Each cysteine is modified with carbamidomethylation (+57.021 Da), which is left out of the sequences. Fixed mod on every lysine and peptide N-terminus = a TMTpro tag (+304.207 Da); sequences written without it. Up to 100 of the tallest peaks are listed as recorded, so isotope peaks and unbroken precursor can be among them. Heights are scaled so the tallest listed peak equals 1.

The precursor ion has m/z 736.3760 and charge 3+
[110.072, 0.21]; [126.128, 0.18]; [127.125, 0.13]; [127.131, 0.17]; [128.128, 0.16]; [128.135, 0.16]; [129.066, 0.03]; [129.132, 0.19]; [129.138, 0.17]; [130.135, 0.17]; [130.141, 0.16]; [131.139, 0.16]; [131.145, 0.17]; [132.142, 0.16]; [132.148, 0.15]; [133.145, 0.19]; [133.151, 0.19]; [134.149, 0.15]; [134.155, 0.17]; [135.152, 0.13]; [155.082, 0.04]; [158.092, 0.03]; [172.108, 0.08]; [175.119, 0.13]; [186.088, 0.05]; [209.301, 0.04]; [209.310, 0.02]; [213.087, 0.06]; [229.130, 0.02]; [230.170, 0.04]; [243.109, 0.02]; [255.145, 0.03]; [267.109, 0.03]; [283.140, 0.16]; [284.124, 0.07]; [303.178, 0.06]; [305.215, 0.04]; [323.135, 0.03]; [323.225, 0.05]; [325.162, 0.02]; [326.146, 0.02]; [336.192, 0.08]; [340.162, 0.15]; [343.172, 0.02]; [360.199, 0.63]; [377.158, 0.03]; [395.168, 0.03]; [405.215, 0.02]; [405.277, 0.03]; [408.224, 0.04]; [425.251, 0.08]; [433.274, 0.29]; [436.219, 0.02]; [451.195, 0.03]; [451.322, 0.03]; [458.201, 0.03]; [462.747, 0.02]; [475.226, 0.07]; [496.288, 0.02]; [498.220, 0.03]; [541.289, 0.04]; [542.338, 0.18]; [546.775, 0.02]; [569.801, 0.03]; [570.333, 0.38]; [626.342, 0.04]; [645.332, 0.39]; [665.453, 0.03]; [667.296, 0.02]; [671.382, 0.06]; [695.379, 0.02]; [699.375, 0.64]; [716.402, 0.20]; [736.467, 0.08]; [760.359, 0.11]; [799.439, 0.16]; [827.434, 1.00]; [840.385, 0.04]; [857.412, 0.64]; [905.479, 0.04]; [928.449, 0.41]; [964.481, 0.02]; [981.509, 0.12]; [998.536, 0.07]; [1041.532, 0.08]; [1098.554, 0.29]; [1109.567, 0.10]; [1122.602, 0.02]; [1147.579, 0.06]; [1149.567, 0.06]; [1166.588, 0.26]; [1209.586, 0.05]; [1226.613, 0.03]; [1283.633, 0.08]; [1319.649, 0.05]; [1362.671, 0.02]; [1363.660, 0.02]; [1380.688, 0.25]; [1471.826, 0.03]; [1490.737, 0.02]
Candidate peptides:
1. QHEQPGQGIAPDAVN[+0.9840]GQR [confident, 99%]
Monoisotopic mass: 2206.1051 Da
Intensity explained: 88%
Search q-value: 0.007
Protein match: Lipopolysaccharide-responsive and beige-like anchor protein (LRBA, P50851)
Position in protein: 1279-1296
Organism: Homo sapiens
Peaks accounted for:
- H immonium, 110.072
- tag reporter, 126.128
- tag reporter, 127.125
- tag reporter, 127.131
- tag reporter, 128.128
- tag reporter, 128.135
- tag reporter, 129.132
- tag reporter, 129.138
- tag reporter, 130.135
- tag reporter, 130.141
- tag reporter, 131.139
- tag reporter, 131.145
- tag reporter, 132.142
- tag reporter, 132.148
- tag reporter, 133.145
- tag reporter, 133.151
- tag reporter, 134.149
- tag reporter, 134.155
- tag reporter, 135.152
- internal PG, 155.082
- y1-NH3, 158.092
- y1, 175.119
- internal GQ, 186.088
- internal PD, 213.087
- internal GQG, 243.109
- internal HE, 267.109
- internal QPG, 283.140
- internal APD, 284.124
- y2, 303.178
- tag ion, 305.215
- internal PGQG, 340.162
- y3-NH3, 343.172
- y3, 360.199
- internal HEQ-H2O, 377.158
- internal HEQ, 395.168
- b4-H2O++, 405.215
- a1, 405.277
- b1, 433.274
- y4-NH3, 458.201
- b5++, 462.747
- y4, 475.226
- internal PDAVN[+0.9840], 498.220
- a2, 542.338
- b7-NH3++, 546.775
- b2, 570.333
- y6, 645.332
- a3, 671.382
- b3, 699.375
- y7, 760.359
- a4, 799.439
- b4, 827.434
- y8-NH3, 840.385
- y8, 857.412
- y9, 928.449
- b6-NH3, 964.481
- b6, 981.509
- y10, 1041.532
- y11, 1098.554
- b7, 1109.567
- b8-NH3, 1149.567
- b8, 1166.588
- y12-NH3, 1209.586
- y12, 1226.613
- y13, 1283.633
- y14-H2O, 1362.671
- y14-NH3, 1363.660
- y14, 1380.688
- y15-H2O, 1490.737

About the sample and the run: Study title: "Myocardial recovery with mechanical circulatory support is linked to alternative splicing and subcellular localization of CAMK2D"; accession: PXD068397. Sampled organism(s): Homo sapiens. Proteolytic enzyme: trypsin. Acquisition instrument: Q Exactive HF-X. Peaks come from MaxQuant's processed lists, in which most multiply charged fragments are given as 1+.